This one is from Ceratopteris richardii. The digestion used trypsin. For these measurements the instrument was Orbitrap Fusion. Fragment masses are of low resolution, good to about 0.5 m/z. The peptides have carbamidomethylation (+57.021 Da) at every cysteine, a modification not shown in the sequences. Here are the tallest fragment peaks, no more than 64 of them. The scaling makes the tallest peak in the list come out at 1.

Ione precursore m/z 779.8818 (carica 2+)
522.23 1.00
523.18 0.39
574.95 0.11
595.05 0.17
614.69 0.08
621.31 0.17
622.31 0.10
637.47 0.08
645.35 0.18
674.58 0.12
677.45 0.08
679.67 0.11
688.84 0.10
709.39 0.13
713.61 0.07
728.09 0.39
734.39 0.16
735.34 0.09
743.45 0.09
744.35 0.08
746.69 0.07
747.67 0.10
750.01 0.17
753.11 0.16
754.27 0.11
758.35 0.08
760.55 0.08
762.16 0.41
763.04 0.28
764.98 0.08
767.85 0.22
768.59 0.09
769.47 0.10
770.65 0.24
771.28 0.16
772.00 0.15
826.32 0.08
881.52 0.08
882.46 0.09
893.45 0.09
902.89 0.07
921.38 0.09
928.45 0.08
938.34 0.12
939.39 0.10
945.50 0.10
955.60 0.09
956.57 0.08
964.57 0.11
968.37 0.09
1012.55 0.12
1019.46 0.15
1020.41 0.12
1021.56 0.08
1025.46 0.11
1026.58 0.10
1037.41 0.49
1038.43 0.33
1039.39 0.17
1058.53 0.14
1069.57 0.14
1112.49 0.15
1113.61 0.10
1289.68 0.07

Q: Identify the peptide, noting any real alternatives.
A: PDSFSGSFLVPSYR
Match probability: 0.99

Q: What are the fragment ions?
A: 522.23 (y(4)) | 523.18 (y(4) 13C) | 621.31 (y(5)) | 734.39 (y(6)) | 735.34 (y(6) 13C) | 881.52 (y(7)) | 938.34 (b(9)) | 968.37 (y(8)) | 1019.46 (b(10)-H2O) | 1020.41 (b(10)-H2O 13C) | 1025.46 (y(9)) | 1037.41 (b(10)) | 1038.43 (b(10) 13C) | 1112.49 (y(10)) | 1113.61 (y(10) 13C)